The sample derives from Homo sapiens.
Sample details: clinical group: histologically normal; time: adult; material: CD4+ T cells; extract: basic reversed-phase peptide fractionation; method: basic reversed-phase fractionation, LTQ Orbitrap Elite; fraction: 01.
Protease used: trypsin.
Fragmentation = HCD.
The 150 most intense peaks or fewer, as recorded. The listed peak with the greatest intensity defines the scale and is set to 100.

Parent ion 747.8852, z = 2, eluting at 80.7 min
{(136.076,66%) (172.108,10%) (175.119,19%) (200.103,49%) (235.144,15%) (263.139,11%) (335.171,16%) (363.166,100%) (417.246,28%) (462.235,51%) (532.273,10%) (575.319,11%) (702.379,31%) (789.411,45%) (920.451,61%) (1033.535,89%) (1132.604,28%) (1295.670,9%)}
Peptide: (carb)-GVYVLMSGLDLER
How sure: 0.99
Molecular formula: C65H107N17O21S; Theoretical neutral mass: 1493.7548 Da; Precursor mass error: +0.7 ppm; Share of listed intensity explained: 100%; Bonds covered: 9 of 12; Source protein: Isovaleryl-CoA dehydrogenase, mitochondrial (IVD, P26440); Species: Homo sapiens; Measured neutral mass: 1493.756 Da
Fragment annotation:
m/z 136.076: imm. Y
m/z 172.108: a(2)+
m/z 175.119: y(1)+
m/z 200.103: b(2)+
m/z 235.144: VY-CO internal
m/z 263.139: VY internal
m/z 335.171: a(3)+
m/z 363.166: b(3)+
m/z 417.246: y(3)+
m/z 462.235: b(4)+
m/z 532.273: y(4)+
m/z 575.319: b(5)+
m/z 702.379: y(6)+
m/z 789.411: y(7)+
m/z 920.451: y(8)+
m/z 1033.535: y(9)+
m/z 1132.604: y(10)+
m/z 1295.670: y(11)+